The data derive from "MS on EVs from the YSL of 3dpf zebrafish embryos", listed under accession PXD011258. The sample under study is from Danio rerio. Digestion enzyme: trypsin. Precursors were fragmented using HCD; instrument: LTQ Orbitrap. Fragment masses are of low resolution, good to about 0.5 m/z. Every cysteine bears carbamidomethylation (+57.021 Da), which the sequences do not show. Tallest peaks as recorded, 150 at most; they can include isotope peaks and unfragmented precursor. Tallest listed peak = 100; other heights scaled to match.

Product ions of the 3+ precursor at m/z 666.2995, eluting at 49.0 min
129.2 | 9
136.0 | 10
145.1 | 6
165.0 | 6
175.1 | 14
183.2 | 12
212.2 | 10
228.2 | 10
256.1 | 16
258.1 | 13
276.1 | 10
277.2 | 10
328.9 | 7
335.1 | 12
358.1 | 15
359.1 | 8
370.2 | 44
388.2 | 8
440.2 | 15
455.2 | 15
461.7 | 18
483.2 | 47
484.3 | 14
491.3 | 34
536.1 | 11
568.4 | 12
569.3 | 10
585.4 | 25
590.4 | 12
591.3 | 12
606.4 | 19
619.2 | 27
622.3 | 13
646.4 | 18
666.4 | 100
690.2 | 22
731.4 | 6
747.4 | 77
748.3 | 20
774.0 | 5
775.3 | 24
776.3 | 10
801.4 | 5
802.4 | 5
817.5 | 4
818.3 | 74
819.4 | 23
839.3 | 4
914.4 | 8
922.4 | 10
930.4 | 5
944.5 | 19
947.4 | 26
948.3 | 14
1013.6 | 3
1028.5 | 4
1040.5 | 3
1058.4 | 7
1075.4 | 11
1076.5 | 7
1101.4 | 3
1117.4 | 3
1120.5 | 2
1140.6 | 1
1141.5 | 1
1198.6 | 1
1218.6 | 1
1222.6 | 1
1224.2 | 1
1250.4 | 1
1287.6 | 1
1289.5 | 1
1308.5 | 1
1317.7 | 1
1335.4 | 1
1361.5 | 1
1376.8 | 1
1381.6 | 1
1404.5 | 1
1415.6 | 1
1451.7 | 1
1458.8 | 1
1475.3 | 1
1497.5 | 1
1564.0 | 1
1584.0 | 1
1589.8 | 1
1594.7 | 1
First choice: [+26.0157]-TQNIYEM[+15.9949]QEAGAQGVCR (85%)
Modifications: an acetaldehyde adduct on the N-terminus and oxidation on M7; Share of listed intensity explained: 61%; Bonds covered: 14 of 16; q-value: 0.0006; Measured neutral mass: 1995.877 Da; Residues whose order the peaks leave open: T1-Q2, G14-V15
Assigned peaks: 136.0 -> Y immonium | 175.1 -> y(1) | 228.2 -> a(2) | 256.1 -> b(2) | 335.1 -> y(2) | 370.2 -> b(3) | 388.2 -> b(6)++ | 455.2 -> a(4) | 461.7 -> b(7)++ | 483.2 -> b(4) | 484.3 -> b(4) isotope | 491.3 -> y(4) | 590.4 -> b(9)++ | 619.2 -> y(5) | 646.4 -> b(5) | 690.2 -> y(6) | 747.4 -> y(7) | 748.3 -> y(7) isotope | 775.3 -> b(6) | 776.3 -> b(6) isotope | 801.4 -> y(8)-NH3 | 818.3 -> y(8) | 819.4 -> y(8) isotope | 922.4 -> b(7) | 930.4 -> y(9)-NH3 | 947.4 -> y(9) | 948.3 -> y(9) isotope | 1058.4 -> y(10)-NH3 | 1075.4 -> y(10) | 1076.5 -> y(10) isotope | 1222.6 -> y(11)